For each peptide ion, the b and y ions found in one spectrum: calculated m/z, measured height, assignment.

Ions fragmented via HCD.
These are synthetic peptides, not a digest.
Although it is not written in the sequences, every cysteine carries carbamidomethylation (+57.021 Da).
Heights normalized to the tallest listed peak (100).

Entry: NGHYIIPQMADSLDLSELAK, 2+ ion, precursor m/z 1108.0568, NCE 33
147.1128 8.4 = y1
309.1306 78.3 = b3
472.1939 89.6 = b4
547.3086 5.3 = y5
585.2780 100.0 = b5
660.3926 18.5 = y6
698.3621 63.6 = b6
775.4196 7.7 = y7
975.5357 10.2 = y9
1054.5139 6.0 = b9
1090.5626 9.1 = y10
1517.7516 52.3 = y14
1630.8357 7.1 = y15

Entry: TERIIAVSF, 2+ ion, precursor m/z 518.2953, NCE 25
166.0863 45.1 = y1
231.0975 0.6 = b2
253.1183 86.1 = y2
307.1870 0.4 = b5^2
342.7056 3.7 = b6^2
352.1867 3.7 = y3
387.1987 1.2 = b3
392.2398 3.9 = b7^2
423.2238 2.0 = y4
435.7558 6.9 = b8^2
500.2827 3.3 = b4
536.3079 0.2 = y5
613.3668 11.8 = b5
684.4039 28.5 = b6
783.4723 100.0 = b7
805.4930 1.1 = y7
870.5043 34.8 = b8

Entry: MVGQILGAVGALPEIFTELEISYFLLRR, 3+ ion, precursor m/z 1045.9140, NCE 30
175.1190 44.8 = y1
231.1162 39.4 = b2
416.1962 31.8 = b4
529.2803 29.5 = b5
770.4229 9.9 = b8
770.4301 9.9 = y12^2
1013.5540 15.6 = y16^2
1070.0961 29.1 = y17^2
1134.1254 92.0 = y19^2
1183.6595 45.8 = y20^2
1219.1781 16.0 = y21^2
1247.6888 100.0 = y22^2
1304.2308 59.3 = y23^2
1360.7729 16.7 = y24^2

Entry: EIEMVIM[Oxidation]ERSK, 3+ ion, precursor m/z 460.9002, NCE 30
147.1128 14.2 = y1
234.1448 16.5 = y2
243.1339 12.1 = b2
333.6656 25.0 = y5^2
390.2076 100.0 = y6^2
439.7419 87.8 = y7^2
505.2621 69.4 = y8^2
519.2885 27.5 = y4
569.7834 60.9 = y9^2
626.3254 5.5 = y10^2
666.3239 66.3 = y5
779.4080 58.6 = y6
878.4764 20.5 = y7

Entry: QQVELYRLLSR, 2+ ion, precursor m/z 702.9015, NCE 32
175.1190 100.0 = y1
257.1244 50.2 = b2
262.1510 26.7 = y2
356.1928 14.4 = b3
375.2350 17.1 = y3
404.2454 2.4 = y6^2
460.7874 55.5 = y7^2
485.2354 8.1 = b4
488.3191 32.4 = y4
515.7877 1.9 = b8^2
525.3087 6.8 = y8^2
574.8430 13.3 = y9^2
598.3195 3.7 = b5
615.8457 6.6 = b10^2
638.8723 17.4 = y10^2
644.4202 3.9 = y5
807.4835 5.7 = y6
917.4839 7.8 = b7
920.5676 7.6 = y7
1030.5680 4.2 = b8
1049.6102 8.0 = y8
1143.6521 7.0 = b9
1148.6786 11.2 = y9
1230.6841 27.3 = b10

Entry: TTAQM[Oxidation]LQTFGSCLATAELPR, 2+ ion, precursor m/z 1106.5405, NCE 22
272.1717 100.0 = y2
385.2558 53.4 = y3
402.1983 5.9 = b4
514.2984 30.7 = y4
549.2337 15.8 = b5
585.3355 32.1 = y5
662.3178 18.5 = b6
686.3832 40.5 = y6
757.4203 26.1 = y7
790.3763 20.6 = b7
870.5043 6.8 = y8
891.4241 17.0 = b8
1030.5350 15.4 = y9
1038.4924 19.6 = b9
1117.5670 15.1 = y10
1174.5885 51.9 = y11
1321.6569 24.1 = y12
1422.7046 27.4 = y13
1810.8826 6.9 = y16

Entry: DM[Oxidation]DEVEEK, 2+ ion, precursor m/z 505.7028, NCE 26
147.1128 10.1 = y1
263.0696 27.0 = b2
276.1554 23.8 = y2
378.0966 7.9 = b3
405.1980 15.7 = y3
448.1893 13.8 = y7^2
504.2664 17.7 = y4
507.1392 11.3 = b4
606.2076 4.5 = b5
633.3090 19.8 = y5
735.2502 1.6 = b6
748.3359 100.0 = y6

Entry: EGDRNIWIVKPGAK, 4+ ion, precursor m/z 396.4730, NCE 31
147.1128 14.2 = y1
186.6157 6.0 = y4^2
187.0713 0.8 = b2
218.1499 5.0 = y2
250.6632 2.6 = y5^2
275.1714 8.8 = y3
300.1974 5.1 = y6^2
356.7394 15.6 = y7^2
372.2242 100.0 = y4
449.7791 5.0 = y8^2
458.1994 1.8 = b4
485.2806 0.8 = y13^3
500.3191 39.9 = y5
572.2423 5.2 = b5
599.3875 40.6 = y6
606.3302 8.5 = b10^2
685.3264 4.5 = b6
712.4716 9.8 = y7
871.4057 1.8 = b7
898.5509 0.8 = y8